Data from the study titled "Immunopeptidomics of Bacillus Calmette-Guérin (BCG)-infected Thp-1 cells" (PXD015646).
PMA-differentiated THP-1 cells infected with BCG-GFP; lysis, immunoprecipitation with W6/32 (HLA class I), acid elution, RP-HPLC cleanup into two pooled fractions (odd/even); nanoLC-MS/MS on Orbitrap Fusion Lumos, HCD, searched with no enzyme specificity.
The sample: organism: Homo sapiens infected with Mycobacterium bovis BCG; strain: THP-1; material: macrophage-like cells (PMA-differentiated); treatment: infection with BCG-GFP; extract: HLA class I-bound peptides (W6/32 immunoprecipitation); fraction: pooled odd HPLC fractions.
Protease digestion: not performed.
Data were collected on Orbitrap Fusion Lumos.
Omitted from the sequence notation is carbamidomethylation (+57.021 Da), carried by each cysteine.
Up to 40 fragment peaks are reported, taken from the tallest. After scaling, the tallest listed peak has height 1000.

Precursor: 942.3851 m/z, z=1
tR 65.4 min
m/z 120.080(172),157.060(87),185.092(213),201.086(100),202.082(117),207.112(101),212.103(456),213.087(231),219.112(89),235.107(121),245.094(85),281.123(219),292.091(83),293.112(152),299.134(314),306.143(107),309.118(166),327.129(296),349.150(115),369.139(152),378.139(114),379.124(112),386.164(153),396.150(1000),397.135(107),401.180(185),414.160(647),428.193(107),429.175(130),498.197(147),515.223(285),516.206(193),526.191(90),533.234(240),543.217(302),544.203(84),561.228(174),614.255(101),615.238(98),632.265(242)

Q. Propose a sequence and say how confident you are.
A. DPNSFAEY (prob. 98%)

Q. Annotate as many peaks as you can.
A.
396.15: b4-H2O
414.16: b4
212.10: internal-PN
299.13: a3
543.22: b5-H2O
327.13: b3
632.27: b6
533.23: a5
213.09: b2
185.09: a2
561.23: b5
120.08: F immonium
386.16: a4
293.11: y2-H2O
235.11: internal-SF
202.08: internal-NS
349.15: internal-NSF
306.14: internal-SFA
397.14: b4-NH3
207.11: internal-SF-CO
614.26: b6-H2O
201.09: internal-AE
615.24: b6-NH3
219.11: internal-FA
544.20: b5-NH3

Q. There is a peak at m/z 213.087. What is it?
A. The peak at m/z 213.087 is the ion b2, which here means the first 2 residues (DP), charge 1+.

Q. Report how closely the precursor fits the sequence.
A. Referenced to the computed m/z of 942.3840, the error is +1.2 ppm.